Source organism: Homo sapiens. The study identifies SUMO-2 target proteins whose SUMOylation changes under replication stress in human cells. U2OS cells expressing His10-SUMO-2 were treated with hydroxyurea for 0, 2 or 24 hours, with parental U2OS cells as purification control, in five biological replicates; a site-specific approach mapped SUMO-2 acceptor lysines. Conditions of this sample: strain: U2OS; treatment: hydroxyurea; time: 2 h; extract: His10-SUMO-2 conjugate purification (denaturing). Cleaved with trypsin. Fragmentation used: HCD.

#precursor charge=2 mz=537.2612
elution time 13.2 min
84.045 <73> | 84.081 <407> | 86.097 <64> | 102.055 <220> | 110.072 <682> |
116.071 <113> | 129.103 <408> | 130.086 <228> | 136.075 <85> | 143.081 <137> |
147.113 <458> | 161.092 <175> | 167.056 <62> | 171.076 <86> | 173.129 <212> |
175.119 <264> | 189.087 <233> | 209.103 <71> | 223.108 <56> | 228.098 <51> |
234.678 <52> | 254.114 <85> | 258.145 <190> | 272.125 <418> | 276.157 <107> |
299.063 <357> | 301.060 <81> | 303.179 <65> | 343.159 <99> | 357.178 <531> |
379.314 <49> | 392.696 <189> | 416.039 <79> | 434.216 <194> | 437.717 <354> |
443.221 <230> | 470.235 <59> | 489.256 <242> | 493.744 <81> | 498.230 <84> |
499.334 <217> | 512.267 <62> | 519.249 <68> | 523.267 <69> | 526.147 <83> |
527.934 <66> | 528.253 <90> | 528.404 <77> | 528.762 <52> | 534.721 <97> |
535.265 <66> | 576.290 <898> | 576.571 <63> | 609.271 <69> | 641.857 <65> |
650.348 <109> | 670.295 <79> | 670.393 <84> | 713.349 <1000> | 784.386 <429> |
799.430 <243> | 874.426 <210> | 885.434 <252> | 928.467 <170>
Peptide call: STTAHSWQR
Posterior probability: 0.99
Next best: none
PTMs: none | Chemical formula: C45H68N16O15 | Precursor error: +2.6 ppm | Explained intensity: 53% | Bond coverage: 8 of 8 | Source protein: G patch domain-containing protein 8 (GPATCH8, Q9UKJ3) | Position in protein: 976-984 | Stretches of unproven order: none
Fragment annotation:
  84.045 imm Q-17
  110.072 imm H
  161.092 a2
  171.076 b2-18
  175.119 y1
  189.087 b2
  209.103 int. AH
  272.125 b3-18
  303.179 y2
  343.159 b4-18
  357.178 y5^2
  392.696 y6^2
  434.216 y7-18^2
  443.221 y7^2
  470.235 a5
  489.256 y3
  493.744 y8^2
  498.230 b5
  528.253 precursor-18^2
  576.290 y4
  713.349 y5
  784.386 y6
  885.434 y7